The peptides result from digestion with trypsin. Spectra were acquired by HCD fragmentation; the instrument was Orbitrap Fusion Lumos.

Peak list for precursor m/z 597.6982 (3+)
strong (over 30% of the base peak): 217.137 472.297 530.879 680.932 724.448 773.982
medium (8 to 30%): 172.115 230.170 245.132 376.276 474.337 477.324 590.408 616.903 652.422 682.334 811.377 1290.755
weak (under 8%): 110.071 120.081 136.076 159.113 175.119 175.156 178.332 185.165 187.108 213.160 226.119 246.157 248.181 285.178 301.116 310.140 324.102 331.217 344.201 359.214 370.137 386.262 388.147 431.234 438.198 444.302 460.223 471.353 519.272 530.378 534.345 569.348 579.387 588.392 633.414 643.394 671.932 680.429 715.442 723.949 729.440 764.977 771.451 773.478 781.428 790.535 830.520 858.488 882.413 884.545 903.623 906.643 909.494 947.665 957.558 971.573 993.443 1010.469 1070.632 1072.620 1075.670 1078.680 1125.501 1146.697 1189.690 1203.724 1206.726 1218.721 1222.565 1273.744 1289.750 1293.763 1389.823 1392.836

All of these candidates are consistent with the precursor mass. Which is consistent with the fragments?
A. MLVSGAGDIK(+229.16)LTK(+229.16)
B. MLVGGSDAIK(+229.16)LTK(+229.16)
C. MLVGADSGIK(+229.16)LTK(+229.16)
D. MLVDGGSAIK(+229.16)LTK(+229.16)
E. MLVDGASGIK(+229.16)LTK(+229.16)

Answer: A, MLVSGAGDIK(+229.16)LTK(+229.16). Per candidate, the matched b and y ions number 16 for A, 11 for B, 11 for C, 11 for D and 11 for E.

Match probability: 99%
Peak labels:
y10²⁺ 724.448
a2 217.137
y11²⁺ 773.982
y5²⁺ 530.879
y9²⁺ 680.932
b2 245.132
y7²⁺ 616.903
tag ion 230.170
y8²⁺ 652.422
y4²⁺ 474.337
y1 376.276
y3 590.408
y2 477.324
y10-H2O²⁺ 715.442
y6²⁺ 588.392
y12²⁺ 830.520
y11-H2O²⁺ 764.977
b3 344.201
y4 947.665
internal LV-CO 185.165
internal VS 187.108
internal VS-CO 159.113
internal GDIK(+229.16) 643.394
y6-H2O²⁺ 579.387
internal GAGD 301.116
y9-H2O²⁺ 671.932
internal LV 213.160
b4 431.234
internal IK(+229.16) 471.353